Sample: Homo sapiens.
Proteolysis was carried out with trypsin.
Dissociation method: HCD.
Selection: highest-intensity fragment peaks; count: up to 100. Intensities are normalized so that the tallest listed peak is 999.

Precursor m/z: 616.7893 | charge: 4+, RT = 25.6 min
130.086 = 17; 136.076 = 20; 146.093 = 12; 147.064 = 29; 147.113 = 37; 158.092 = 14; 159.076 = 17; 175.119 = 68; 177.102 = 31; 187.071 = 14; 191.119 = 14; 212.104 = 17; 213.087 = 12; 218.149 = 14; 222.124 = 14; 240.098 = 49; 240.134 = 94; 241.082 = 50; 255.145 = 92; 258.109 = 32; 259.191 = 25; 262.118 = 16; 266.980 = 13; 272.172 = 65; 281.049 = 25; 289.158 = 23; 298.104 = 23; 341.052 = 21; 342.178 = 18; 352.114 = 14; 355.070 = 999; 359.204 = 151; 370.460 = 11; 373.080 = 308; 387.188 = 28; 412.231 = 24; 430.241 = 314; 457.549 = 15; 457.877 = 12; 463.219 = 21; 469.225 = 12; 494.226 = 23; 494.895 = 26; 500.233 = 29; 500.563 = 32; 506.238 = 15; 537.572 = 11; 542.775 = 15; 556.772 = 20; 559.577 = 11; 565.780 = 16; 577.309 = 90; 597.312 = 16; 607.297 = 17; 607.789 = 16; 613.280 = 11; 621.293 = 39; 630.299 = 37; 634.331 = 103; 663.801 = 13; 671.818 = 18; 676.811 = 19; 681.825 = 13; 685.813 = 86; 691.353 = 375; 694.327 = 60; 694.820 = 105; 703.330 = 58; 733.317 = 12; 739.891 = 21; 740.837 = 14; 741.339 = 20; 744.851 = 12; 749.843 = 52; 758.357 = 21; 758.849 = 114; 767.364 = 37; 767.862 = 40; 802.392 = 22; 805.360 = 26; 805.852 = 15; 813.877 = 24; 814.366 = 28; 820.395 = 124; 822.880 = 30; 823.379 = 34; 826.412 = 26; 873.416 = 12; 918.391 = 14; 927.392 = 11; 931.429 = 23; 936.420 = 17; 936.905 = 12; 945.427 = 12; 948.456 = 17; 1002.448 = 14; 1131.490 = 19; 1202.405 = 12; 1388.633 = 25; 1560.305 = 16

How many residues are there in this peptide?
Number of residues: 21.

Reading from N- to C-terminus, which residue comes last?
Arginine [R].

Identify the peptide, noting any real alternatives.
EKENSKREEEEQQEGGFASPR, 0.99

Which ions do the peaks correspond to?
175.119 -> y1+; 272.172 -> y2+; 359.204 -> y3+; 430.241 -> y4+; 577.309 -> y5+; 289.158 -> y5++; 634.331 -> y6+; 691.353 -> y7+; 820.395 -> y8+; 948.456 -> y9+; 387.188 -> b3+; 565.780 -> b9++; 630.299 -> b10++; 1388.633 -> b11+; 694.820 -> b11++; 758.849 -> b12++; 506.238 -> b12+++; 822.880 -> b13++; 158.092 -> y1-NH3+; 255.145 -> y2-NH3+; 342.178 -> y3-NH3+; 412.231 -> y4-H2O+; 802.392 -> y8-H2O+; 931.429 -> y9-NH3+; 240.134 -> b2-H2O+; 556.772 -> b9-H2O++; 621.293 -> b10-H2O++; 685.813 -> b11-H2O++; 749.843 -> b12-H2O++; 813.877 -> b13-H2O++; 814.366 -> b13-NH3++; 159.076 -> int(AS); 187.071 -> int(EG); 240.098 -> int(EQ-H2O); 258.109 -> int(EQ); 262.118 -> int(GGF); 823.379 -> b13++ isotope

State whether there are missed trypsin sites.
The number of missed sites is 3: after K2, K6 and R7.

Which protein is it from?
E3 ubiquitin-protein ligase UHRF1 (UHRF1, Q96T88), residues 621 to 641.

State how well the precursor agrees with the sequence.
Computed m/z 616.7888, giving +0.8 ppm error.

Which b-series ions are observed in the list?
b3, b9, b10, b11, b12 and b13.